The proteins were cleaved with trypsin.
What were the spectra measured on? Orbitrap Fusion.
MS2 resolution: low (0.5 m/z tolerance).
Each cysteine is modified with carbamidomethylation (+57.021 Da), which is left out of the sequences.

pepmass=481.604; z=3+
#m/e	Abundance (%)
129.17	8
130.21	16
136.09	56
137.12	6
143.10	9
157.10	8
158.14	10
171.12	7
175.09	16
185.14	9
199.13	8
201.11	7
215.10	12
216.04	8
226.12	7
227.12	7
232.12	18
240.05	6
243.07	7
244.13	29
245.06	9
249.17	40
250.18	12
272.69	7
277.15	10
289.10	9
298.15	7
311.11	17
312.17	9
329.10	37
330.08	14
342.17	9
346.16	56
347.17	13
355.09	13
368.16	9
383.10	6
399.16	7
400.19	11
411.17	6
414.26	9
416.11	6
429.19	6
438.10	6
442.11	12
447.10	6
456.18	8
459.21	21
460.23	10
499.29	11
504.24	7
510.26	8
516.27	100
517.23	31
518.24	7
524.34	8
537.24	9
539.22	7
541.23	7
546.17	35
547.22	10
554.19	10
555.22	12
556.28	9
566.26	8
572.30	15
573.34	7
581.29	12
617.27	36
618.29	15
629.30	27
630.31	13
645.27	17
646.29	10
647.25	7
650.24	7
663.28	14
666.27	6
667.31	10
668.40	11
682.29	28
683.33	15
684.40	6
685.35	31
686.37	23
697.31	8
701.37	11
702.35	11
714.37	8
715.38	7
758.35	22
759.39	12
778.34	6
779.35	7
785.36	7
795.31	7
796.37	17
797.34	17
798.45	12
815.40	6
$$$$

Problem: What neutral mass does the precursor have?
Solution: 1441.790 Da. Working: subtract the proton mass 1.00728 from the m/z, then multiply by 3.

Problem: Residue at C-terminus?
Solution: Arginine, i.e. R.

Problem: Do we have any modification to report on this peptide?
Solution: No, none.

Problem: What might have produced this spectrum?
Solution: QKDTVLEIGIGGGR (98%)

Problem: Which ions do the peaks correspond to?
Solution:
y1-H2O: 157.10
y1: 175.09
y2-NH3: 215.10
y2: 232.12
y3: 289.10
y4-NH3: 329.10
y4: 346.16
b4-NH3: 456.18
y5: 459.21
y6: 516.27
y6 M+1: 517.23
b5-NH3: 555.22
b5: 572.30
b5 M+1: 573.34
y7: 629.30
y7 M+1: 630.31
b6-H2O: 667.31
b6: 685.35
y8: 758.35
y8 M+1: 759.39
b7-H2O: 796.37

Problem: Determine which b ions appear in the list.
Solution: b5 and b6.

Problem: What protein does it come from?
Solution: Methyltransferase type 11 (Tery_1357, Q116A4), residues 59 to 72.

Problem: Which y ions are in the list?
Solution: y1, y2, y3, y4, y5, y6, y7 and y8.

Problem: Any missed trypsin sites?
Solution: Cleavage was missed after K2, for a total of 1.